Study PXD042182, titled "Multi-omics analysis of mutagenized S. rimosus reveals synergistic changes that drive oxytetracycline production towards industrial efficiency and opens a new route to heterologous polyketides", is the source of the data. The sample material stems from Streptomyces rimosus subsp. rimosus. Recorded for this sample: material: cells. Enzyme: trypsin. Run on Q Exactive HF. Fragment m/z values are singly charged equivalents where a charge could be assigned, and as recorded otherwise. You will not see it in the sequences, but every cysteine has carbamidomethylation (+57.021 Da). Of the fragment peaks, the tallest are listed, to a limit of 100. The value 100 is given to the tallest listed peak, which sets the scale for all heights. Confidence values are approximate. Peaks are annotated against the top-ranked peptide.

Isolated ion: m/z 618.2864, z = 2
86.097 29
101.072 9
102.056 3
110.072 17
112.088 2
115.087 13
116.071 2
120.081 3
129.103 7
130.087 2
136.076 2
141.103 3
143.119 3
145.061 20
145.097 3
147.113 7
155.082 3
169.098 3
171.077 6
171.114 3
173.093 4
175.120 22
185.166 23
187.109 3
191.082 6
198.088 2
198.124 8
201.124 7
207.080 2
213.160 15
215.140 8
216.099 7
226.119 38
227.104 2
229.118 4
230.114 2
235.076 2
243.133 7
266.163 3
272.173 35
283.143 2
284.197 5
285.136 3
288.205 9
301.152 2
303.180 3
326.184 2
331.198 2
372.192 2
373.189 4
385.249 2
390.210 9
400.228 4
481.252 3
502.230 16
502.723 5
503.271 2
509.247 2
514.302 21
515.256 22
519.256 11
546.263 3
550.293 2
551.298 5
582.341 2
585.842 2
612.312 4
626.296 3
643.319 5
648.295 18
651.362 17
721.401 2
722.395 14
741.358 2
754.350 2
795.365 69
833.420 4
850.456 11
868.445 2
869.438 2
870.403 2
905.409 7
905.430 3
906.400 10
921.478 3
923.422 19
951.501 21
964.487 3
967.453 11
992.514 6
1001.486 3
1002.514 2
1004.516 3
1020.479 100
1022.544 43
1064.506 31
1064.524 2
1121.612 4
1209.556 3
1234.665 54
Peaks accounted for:
- 175.12: y1 +R
- 303.18: y2 +Q
- 390.21: y3 +S
- 519.26: y4 +E
- 648.30: y5 +E
- 795.37: y6 +F
- 923.42: y7 +Q
- 1020.48: y8 +P
- 546.26: y9²⁺ +A
- 145.06: b2 +SG
- 216.10: b3 +A
- 373.19: y3-NH3
- 502.23: y4-NH3
- 905.41: y7-H2O
- 906.40: y7-NH3
- 198.09: b3-H2O
- 226.12: internal GAP
- 101.07: Q immonium
- 102.06: E immonium
- 112.09: R-NH3 immonium
- 120.08: F immonium
First choice: SGAPQFEESQR - 0.99
Mass error: +0.3 ppm
Source protein: Thiamine pyrophosphate-containing protein YdaP (ydaP, A0ABY3YWH3)
Protein positions: 489-499
Protein's organism: Streptomyces rimosus
Specificity: one end was not made by the enzyme
Order taken from the database: S1-G2